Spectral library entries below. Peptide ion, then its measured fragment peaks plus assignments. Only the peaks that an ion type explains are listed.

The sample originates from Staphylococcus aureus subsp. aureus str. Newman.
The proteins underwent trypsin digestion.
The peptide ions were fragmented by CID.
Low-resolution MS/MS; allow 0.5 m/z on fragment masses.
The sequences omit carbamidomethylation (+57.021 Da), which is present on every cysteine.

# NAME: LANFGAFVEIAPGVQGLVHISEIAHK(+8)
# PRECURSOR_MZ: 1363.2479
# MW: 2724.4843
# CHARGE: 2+
      m/z intensità assegnazione
   557.34     0.047   b6-NH3+
   803.51     0.042   b8-NH3+
   820.59     0.035       b8+
   932.71     0.037   b9-NH3+
   942.69     0.143       y8+
   949.64     0.043       b9+
  1041.80     0.065       y9+
  1045.64     0.040  b10-NH3+
  1062.60     0.048      b10+
  1116.76     0.103  b11-NH3+
  1133.71     0.074      b11+
  1134.77     0.038  b11+ M+1
  1211.73     0.054      y11+
  1286.67     0.085     b25++
  1322.87     0.052  y12-NH3+
  1339.96     0.107      y12+
  1438.95     0.033      y13+
  1496.08     0.079      y14+
  1574.92     0.124  y15-H2O+
  1576.03     0.095 y15-H2O+ M+1
  1593.01     1.000      y15+
  1594.00     0.542  y15+ M+1
  1646.03     0.055  y16-H2O+
  1664.00     0.303      y16+
  1665.01     0.227  y16+ M+1
  1777.17     0.182      y17+
  1778.24     0.067  y17+ M+1
  1906.09     0.092      y18+
  1907.23     0.064  y18+ M+1
Probability correct: 99%

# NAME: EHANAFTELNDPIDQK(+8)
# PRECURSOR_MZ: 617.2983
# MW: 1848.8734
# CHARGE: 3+
      m/z intensità assegnazione
   267.12     0.190       b2+
   283.21     0.142       y2+
   398.27     0.274       y3+
   419.35     0.121      y7++
   507.54     0.826      b9++
   523.21     0.124       b5+
   564.41     0.458     b10++
   608.32     0.874       y5+
   609.12     0.318   y5+ M+1
   653.39     0.117   b6-NH3+
   670.50     0.431 b12++ or b6+
   723.45     0.707       y6+
   726.88     0.181     b13++
   771.43     0.195       b7+
   783.57     0.126 y14-H2O++
   784.72     0.528     b14++
   837.54     1.000       y7+
   838.53     0.271   y7+ M+1
   848.70     0.278     b15++
   900.41     0.667       b8+
   901.44     0.259   b8+ M+1
  1013.63     0.129       b9+
Probability correct: 99%

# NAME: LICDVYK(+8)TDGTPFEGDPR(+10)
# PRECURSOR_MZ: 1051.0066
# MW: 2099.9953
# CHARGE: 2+
      m/z intensità assegnazione
   601.41     0.048       b5+
   736.56     0.032       a6+
   764.58     0.026       b6+
   827.51     0.113       y7+
   828.48     0.024   y7+ M+1
   937.97     0.092     y16++
   985.66     0.156       y9+
  1100.62     0.053      y10+
  1116.60     0.168       b9+
  1117.72     0.028   b9+ M+1
  1173.57     0.021      b10+
  1183.78     0.023  y11-H2O+
  1201.67     0.181      y11+
  1256.74     0.023  b11-H2O+
  1274.74     0.061      b11+
  1500.86     0.096      y13+
  1647.91     0.056      b14+
  1801.99     0.164  b16-H2O+
  1819.97     1.000      b16+
  1820.94     0.252  b16+ M+1
Probability correct: 99%

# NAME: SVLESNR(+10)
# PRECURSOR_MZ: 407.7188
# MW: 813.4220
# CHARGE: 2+
      m/z intensità assegnazione
   159.09     0.206       a2+
   187.07     0.216       b2+
   300.20     0.076       b3+
   314.66     0.272      y5++
   386.23     0.104       y3+
   398.46     0.248 precursor-H2O++
   429.25     0.047       b4+
   515.31     0.232       y4+
   612.41     0.034   b6-H2O+
   628.39     1.000       y5+
   629.20     0.013   y5+ M+1
Probability correct: 99%

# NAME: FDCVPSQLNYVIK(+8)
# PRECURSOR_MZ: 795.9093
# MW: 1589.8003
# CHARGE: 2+
      m/z intensità assegnazione
   367.33     0.014       y3+
   423.15     0.099       b3+
   494.21     0.054       a4+
   522.20     0.085       b4+
   535.38     0.024      y9++
   757.54     0.032       y6+
   972.65     0.024       y8+
  1069.69     1.000       y9+
  1070.72     0.019   y9+ M+1
  1168.78     0.047      y10+
  1224.63     0.011      b10+
  1436.74     0.019      b12+
Probability correct: 99%